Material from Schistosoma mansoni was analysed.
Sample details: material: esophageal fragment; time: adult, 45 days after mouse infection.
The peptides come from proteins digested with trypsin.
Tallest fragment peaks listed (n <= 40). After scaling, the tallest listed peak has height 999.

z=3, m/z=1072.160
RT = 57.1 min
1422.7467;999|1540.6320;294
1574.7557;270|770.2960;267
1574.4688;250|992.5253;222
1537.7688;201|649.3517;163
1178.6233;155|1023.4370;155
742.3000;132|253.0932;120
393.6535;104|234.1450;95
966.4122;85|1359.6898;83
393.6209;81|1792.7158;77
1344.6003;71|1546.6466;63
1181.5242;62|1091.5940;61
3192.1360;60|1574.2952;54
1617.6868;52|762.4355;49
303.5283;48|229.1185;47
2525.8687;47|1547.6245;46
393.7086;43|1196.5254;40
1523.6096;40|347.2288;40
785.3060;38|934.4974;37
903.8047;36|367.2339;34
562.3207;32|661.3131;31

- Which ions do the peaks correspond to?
  234.1450: y2 +SK, 347.2288: y3 +L, 562.3207: y5 +SQ, 649.3517: y6 +S, 762.4355: y7 +L, 992.5253: y9 +TE, 1091.5940: y10 +V, 1178.6233: y11 +S, 1422.7467: y13 +PF, 1537.7688: y14 +D, 229.1185: b2 +DL, 770.2960: b7, 966.4122: b9 +PV, 1540.6320: b14, 1792.7158: b16 +HD, 1523.6096: b14-NH3, 742.3000: a7, 253.0932: internal DH

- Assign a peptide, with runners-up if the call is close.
  DLDSSDHPVTENTEHDPFSVTELSSQLSK
ID confidence: 99%
Other possibilities: none in contention